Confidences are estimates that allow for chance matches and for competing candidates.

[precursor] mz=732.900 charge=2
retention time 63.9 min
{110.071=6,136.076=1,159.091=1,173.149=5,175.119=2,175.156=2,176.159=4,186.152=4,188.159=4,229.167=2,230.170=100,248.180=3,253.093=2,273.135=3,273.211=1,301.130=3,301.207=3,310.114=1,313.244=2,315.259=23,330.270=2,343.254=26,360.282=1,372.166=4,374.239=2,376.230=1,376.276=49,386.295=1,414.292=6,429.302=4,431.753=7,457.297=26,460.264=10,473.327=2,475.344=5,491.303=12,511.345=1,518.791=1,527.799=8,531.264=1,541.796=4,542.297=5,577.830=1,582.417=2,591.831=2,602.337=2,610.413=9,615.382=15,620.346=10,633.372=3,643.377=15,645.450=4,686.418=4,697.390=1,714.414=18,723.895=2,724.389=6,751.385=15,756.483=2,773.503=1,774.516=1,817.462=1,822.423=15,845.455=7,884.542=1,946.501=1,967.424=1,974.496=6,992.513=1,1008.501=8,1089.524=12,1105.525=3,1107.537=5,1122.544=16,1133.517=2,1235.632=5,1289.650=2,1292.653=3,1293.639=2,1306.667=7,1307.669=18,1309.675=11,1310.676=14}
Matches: {"[+229.1629]-INWAMEDK[+229.1629]": "99%"}
Chemical formula: C60[13C]8H107N13[15N]2O18S | Theoretical neutral mass: 1463.7848 Da | Matched intensity: 68% | Backbone bonds with an ion: 7 of 7 | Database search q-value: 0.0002 | Protein match: Thioredoxin-like protein 4A (TXNL4A, P83876) | Taxon: Homo sapiens | Precursor neutral mass: 1463.785 Da | Residues the ladder does not order: none
Annotated peaks: W immonium at 159.091, whole tag at 230.170, NW-CO internal at 273.135, NW internal at 301.130, a1 at 315.259, b1 at 343.254, NWA internal at 372.166, y1 at 376.276, a2 at 429.302, b2 at 457.297, y2 at 491.303, y3-H2O at 602.337, a3 at 615.382, y3 at 620.346, b3 at 643.377, a4 at 686.418, b4-NH3 at 697.390, b4 at 714.414, precursor-H2O 2+ at 723.895, precursor-NH3 2+ at 724.389, y4 at 751.385, a5 at 817.462, y5 at 822.423, b5 at 845.455, a6 at 946.501, b6 at 974.496, y6 at 1008.501, b7 at 1089.524, y7-NH3 at 1105.525, y7 at 1122.544

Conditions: The study covers Homo sapiens and Mus musculus. The sample: method: TMT isobaric labelling, high pH reversed-phase fractionation, nanoLC-MS/MS DDA; fraction: fraction 3. The protein sample was treated with trypsin for digestion. Method used for fragmentation: HCD.